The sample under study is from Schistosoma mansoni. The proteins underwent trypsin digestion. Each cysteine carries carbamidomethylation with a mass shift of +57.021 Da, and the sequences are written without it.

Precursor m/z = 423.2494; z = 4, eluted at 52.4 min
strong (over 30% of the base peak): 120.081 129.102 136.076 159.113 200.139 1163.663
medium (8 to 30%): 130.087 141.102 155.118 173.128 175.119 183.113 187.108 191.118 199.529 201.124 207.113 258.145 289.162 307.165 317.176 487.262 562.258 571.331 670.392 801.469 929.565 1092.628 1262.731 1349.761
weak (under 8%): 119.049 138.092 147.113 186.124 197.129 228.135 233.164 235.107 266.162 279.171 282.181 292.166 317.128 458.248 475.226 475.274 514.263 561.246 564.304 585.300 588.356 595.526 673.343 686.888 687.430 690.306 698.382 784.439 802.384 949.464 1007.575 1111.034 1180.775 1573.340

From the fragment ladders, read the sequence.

The neutral mass is 1688.968 Da for the 4+ precursor at m/z 423.2494.

With water plus a proton (19.018) as the starting point, the y ladder from the C-terminus reads:
y1 175.119: +156.101 = R
y ion 475.274: +300.155 = a gap (residues unknown)
y ion 588.356: +113.082 = L/I
y ion 687.430: +99.074 = V
y ion 801.469: +114.039 = N
y ion 929.565: +128.096 = K
y ion 1092.628: +163.063 = Y
y ion 1163.663: +71.035 = A
y ion 1262.731: +99.068 = V
y ion 1349.761: +87.030 = S
Beyond the last y ion, up to the whole peptide (MH+): 340.21 = a gap (residues unknown)

Sequence with mass gaps: [gap 340.21]SVAYKNVL[gap 300.155]R. L stands for leucine or isoleucine, which have the same mass.

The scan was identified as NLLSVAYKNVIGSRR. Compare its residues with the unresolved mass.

- NLL: calculated 340.211, observed 340.21
- GSR: calculated 300.155, observed 300.155
Whole peptide: calculated 1688.969 Da, measured 1688.968.

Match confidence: 0.99
Ions assigned:
| m/z | ion |
|---|---|
| 136.076 | Imm-Y |
| 175.119 | y1 |
| 200.139 | a2 |
| 228.135 | b2 |
| 258.145 | int SVA |
| 458.248 | y4-NH3 |
| 475.274 | y4 |
| 571.331 | y5-NH3 |
| 588.356 | y5 |
| 687.430 | y6 |
| 784.439 | y7-NH3 |
| 801.469 | y7 |
| 929.565 | y8 |
| 1092.628 | y9 |
| 1163.663 | y10 |
| 1262.731 | y11 |
| 1349.761 | y12 |